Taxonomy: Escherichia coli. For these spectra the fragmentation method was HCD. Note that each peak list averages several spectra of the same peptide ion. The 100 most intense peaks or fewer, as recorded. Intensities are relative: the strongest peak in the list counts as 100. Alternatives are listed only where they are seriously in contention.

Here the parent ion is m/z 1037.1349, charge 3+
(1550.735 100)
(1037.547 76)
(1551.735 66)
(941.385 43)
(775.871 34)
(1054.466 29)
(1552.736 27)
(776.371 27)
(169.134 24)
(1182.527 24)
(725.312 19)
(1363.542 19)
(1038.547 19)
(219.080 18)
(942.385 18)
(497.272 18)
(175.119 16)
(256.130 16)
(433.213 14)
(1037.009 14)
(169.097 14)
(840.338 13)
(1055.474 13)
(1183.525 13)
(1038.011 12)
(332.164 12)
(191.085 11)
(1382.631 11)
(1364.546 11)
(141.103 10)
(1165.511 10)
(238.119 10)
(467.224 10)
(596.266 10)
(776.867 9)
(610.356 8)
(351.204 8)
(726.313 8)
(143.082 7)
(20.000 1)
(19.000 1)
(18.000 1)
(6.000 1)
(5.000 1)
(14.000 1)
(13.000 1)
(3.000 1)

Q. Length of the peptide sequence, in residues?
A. 27 residues long.

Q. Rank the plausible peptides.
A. SMLTSQQDENDNPVPASLQITDEEYER
Estimated confidence: 99%
Other contenders: n/a

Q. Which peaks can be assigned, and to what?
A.
* 141.103 = internal PA-CO
* 169.097 = internal PA
* 175.119 = y1
* 191.085 = a2
* 219.080 = b2
* 238.119 = internal PAS-H2O
* 256.130 = internal PAS
* 332.164 = b3
* 433.213 = b4
* 467.224 = y3
* 497.272 = internal PASLQ
* 596.266 = y4
* 610.356 = internal PASLQI
* 725.312 = y5
* 726.313 = y5 M+1
* 775.871 = y13²⁺
* 776.371 = y13²⁺ M+1
* 776.867 = y13²⁺ M+2
* 840.338 = y6
* 941.385 = y7
* 942.385 = y7 M+1
* 1054.466 = y8
* 1055.474 = y8 M+1
* 1182.527 = y9
* 1183.525 = y9 M+1
* 1363.542 = b12
* 1364.546 = b12 M+1
* 1382.631 = y11
* 1550.735 = y13
* 1551.735 = y13 M+1
* 1552.736 = y13 M+2

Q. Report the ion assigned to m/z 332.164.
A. For m/z 332.164, the assignment is b3: the first 3 residues (SML), charge 1+.

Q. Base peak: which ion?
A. Assignment for m/z 1550.735: y13, i.e. the last 13 residues (PASLQITDEEYER), charge 1+.